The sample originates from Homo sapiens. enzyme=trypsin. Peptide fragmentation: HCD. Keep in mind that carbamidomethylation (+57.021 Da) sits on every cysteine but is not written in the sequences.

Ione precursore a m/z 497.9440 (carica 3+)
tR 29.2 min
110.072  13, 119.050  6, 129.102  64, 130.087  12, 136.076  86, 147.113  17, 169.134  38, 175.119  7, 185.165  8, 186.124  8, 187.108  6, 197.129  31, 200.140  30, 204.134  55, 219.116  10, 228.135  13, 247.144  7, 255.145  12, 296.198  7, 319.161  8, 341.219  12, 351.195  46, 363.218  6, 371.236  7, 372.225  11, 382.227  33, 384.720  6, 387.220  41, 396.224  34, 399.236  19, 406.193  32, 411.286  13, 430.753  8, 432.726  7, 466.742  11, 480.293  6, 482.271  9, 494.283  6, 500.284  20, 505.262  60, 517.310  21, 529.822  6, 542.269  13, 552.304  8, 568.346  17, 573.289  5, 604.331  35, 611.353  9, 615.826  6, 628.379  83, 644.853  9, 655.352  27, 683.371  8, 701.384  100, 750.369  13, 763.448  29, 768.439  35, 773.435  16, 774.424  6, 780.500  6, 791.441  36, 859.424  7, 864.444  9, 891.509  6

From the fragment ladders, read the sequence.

Taking the precursor at m/z 497.9440 with its charge of 3+, we get a neutral mass of 1490.810 Da.

y ions in order from the C-terminus, measured from water plus a proton (19.018):
y1 147.113: +128.095 = K
y2 204.134: +57.021 = G
y3 319.161: +115.027 = D
y4 406.193: +87.032 = S
y5 505.262: +99.069 = V
y6 604.331: +99.069 = V
y7 701.384: +97.053 = P
y8 864.444: +163.060 = Y
Remainder from the last y ion to MH+: 627.37 = an unassigned stretch

b ladder, starting at 1.007 for a proton, read from the N-terminus:
b 399.236: +398.229 = an unassigned stretch
b 500.284: +101.048 = T
b 628.379: +128.095 = K
b 791.441: +163.062 = Y

That gives [398.229]TKYPVVSDGK; these steps do not settle the rest.

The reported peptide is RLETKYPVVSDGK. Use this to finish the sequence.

398.229 Da is RLE, whose residues add up to 398.228.
Whole peptide: calculated 1490.809 Da, measured 1490.810.

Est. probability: 99%
Interpreted peaks: [(147.113, "y1"), (204.134, "y2"), (319.161, "y3"), (406.193, "y4"), (505.262, "y5"), (604.331, "y6"), (701.384, "y7"), (351.195, "y7^2"), (864.444, "y8"), (432.726, "y8^2"), (399.236, "b3"), (500.284, "b4"), (628.379, "b5"), (791.441, "b6"), (396.224, "b6^2"), (494.283, "b8^2"), (644.853, "b11^2"), (129.102, "y1-18"), (130.087, "y1-17"), (186.124, "y2-18"), (187.108, "y2-17"), (683.371, "y7-18"), (482.271, "b4-18"), (611.353, "b5-17"), (773.435, "b6-18"), (387.220, "b6-18^2"), (763.448, "a6"), (169.134, "internal-PV-28"), (197.129, "internal-PV"), (296.198, "internal-PVV"), (136.076, "immonium Y")]